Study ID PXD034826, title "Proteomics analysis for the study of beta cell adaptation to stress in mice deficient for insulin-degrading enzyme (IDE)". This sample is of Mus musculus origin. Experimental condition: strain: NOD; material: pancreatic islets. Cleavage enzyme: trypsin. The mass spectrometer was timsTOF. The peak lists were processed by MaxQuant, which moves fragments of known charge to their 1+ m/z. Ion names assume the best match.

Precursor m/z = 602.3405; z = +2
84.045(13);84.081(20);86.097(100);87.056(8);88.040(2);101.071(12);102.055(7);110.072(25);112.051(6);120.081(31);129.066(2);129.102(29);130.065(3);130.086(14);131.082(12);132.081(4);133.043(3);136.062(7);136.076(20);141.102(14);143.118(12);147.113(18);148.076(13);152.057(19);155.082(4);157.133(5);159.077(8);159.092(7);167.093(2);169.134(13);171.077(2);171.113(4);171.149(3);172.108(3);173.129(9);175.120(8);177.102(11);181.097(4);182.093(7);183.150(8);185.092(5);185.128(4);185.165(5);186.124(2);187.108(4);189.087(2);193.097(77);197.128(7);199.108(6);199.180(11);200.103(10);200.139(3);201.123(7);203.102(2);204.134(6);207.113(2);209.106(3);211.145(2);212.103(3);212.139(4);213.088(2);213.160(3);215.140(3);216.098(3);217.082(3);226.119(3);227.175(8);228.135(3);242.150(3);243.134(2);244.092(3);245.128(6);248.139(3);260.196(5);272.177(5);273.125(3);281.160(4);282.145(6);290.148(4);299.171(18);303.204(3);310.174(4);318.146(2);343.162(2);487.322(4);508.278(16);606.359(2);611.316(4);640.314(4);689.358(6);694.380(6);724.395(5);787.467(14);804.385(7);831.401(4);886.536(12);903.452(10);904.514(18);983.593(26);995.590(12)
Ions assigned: imm. K-NH3 = 84.08, imm. L/I = 86.10, imm. N = 87.06, y(1)-H2O+ = 129.10, y(1)-NH3+ = 130.09, imm. Y = 136.08, y(1)+ = 147.11, a(1)+ = 193.10, y(2)+ = 260.20, a(2)+ = 290.15, b(2)+ = 318.15, y(4)+ = 487.32, internal PVNSVN = 611.32, y(7)+ = 787.47, b(7)+ = 831.40, y(8)+ = 886.54, y(9)+ = 983.59
Top hit: (cam)-YPVNSVNILK (more likely than not)